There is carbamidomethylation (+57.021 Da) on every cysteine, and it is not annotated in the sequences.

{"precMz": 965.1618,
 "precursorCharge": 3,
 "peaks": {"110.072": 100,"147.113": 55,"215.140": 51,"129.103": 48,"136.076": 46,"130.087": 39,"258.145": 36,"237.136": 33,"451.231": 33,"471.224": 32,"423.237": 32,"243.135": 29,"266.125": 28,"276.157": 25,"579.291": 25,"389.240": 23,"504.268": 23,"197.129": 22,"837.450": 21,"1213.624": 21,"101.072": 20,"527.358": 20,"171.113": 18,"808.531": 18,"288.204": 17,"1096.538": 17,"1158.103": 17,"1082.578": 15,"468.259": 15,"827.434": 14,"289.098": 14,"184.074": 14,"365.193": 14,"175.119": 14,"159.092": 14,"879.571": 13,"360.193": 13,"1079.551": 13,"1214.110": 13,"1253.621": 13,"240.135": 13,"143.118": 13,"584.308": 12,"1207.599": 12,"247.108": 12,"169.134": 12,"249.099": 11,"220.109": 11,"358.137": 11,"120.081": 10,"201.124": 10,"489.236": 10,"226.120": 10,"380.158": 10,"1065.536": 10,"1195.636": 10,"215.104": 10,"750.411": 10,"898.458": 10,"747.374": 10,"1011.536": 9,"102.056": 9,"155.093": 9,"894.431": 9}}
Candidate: VDVHQSVQ(deam)CQQLALALRDEVVDLEK
Assignment confidence: 0.75
Runners-up: VDVHQSVQCQ(deam)QLALALRDEVVDLEK 0.05; VDVHQSVQCQQ(deam)LALALRDEVVDLEK 0.05
Measured neutral mass: 2892.464 Da
Labelled peaks for the first candidate:
147.113,y1
276.157,y2
389.240,y3
504.268,y4
1158.103,y20²⁺
215.104,b2
451.231,b4
226.120,b4²⁺
579.291,b5
894.431,b8
1096.538,b19²⁺
129.103,y1-H2O
130.087,y1-NH3
258.145,y2-H2O
1213.624,y21-NH3²⁺
747.374,b7-H2O
423.237,a4
365.193,internal VHQ
101.072,immonium Q
102.056,immonium E
110.072,immonium H

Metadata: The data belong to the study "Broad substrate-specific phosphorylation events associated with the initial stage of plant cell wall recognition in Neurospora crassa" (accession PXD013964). Sampled organism(s): Neurospora crassa. Sample details: strain: FGSC 2489; genotype: wild type; medium: Vogel's salts, pre-grown on 2% sucrose; treatment: D-xylose; dose: 2 mM; time: 2 minute. Digestion protease: trypsin. Data were collected on Q Exactive.